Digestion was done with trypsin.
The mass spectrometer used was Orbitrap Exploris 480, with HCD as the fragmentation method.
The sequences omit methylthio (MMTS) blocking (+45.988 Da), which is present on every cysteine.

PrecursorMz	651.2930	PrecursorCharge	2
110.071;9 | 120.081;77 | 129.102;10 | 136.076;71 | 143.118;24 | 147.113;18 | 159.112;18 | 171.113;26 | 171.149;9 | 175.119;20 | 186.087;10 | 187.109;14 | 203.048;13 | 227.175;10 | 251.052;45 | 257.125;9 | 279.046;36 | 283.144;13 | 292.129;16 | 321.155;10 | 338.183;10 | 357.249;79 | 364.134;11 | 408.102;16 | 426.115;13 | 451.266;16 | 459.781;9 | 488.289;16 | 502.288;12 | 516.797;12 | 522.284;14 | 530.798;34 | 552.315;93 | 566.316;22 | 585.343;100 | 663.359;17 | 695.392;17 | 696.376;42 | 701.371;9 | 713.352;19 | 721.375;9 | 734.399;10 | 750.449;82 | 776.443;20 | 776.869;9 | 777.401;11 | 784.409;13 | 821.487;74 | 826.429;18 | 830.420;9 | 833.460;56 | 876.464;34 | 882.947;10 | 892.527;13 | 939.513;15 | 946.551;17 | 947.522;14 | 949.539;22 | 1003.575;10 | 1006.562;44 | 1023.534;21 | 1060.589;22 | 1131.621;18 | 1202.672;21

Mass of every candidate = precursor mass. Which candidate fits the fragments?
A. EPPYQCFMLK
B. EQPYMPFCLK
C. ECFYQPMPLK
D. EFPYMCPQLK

Answer: C

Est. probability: 0.99
Annotation: 120.081 -> immonium F; 129.102 -> y(1)-H2O; 136.076 -> immonium Y; 147.113 -> y(1); 251.052 -> a(2); 279.046 -> b(2); 357.249 -> y(3); 408.102 -> b(3)-H2O; 426.115 -> b(3); 488.289 -> y(4); 585.343 -> y(5); 696.376 -> y(6)-NH3; 876.464 -> y(7); 1023.534 -> y(8)